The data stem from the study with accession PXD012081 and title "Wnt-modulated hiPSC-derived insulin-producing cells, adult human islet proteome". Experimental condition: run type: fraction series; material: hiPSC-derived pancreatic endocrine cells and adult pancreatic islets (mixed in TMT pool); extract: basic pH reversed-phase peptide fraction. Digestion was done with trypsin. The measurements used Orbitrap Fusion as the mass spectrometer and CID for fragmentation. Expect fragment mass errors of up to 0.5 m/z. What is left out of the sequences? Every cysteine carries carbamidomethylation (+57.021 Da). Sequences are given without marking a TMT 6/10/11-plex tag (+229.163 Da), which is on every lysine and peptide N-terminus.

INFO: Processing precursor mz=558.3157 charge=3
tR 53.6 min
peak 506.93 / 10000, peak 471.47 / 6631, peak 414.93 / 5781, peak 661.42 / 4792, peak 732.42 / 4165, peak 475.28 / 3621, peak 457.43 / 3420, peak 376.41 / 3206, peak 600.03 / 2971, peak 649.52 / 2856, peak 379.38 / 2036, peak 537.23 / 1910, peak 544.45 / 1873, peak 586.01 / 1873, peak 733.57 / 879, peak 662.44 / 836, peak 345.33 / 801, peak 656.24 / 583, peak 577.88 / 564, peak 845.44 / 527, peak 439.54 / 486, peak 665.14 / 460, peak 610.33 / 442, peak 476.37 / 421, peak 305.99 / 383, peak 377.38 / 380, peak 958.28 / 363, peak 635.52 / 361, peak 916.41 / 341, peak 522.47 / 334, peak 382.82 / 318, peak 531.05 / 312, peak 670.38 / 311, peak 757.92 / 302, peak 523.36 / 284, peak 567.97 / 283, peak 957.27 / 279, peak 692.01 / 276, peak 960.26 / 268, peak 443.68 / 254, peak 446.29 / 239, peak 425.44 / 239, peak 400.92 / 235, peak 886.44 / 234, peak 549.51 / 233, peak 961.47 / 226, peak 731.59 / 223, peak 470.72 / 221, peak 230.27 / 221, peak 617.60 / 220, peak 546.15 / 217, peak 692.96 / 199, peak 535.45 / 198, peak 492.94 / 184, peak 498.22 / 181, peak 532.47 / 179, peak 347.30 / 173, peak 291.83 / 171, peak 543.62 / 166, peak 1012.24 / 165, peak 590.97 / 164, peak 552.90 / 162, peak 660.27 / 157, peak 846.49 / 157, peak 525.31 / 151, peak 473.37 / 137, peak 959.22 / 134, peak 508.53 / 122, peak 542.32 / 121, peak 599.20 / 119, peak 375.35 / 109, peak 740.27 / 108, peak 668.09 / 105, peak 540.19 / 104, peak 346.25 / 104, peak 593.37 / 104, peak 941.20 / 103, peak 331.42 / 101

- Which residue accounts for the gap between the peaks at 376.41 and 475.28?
  A residue mass of 99.07, that of valine (V), matches the observed gap of 98.87.

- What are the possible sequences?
  DQHM[+15.9949]AIAWVK, 0.99

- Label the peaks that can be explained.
  376.41 -> y1; 475.28 -> y2; 661.42 -> y3; 732.42 -> y4; 845.44 -> y5; 665.14 -> y9(2+); 345.33 -> b1; 610.33 -> b3; 379.38 -> b4(2+); 414.93 -> b5(2+); 471.47 -> b6(2+); 506.93 -> b7(2+); 600.03 -> b8(2+); 649.52 -> b9(2+); 457.43 -> y2-H2O; 377.38 -> y1 isotope; 476.37 -> y2 isotope; 662.44 -> y3 isotope; 733.57 -> y4 isotope; 846.49 -> y5 isotope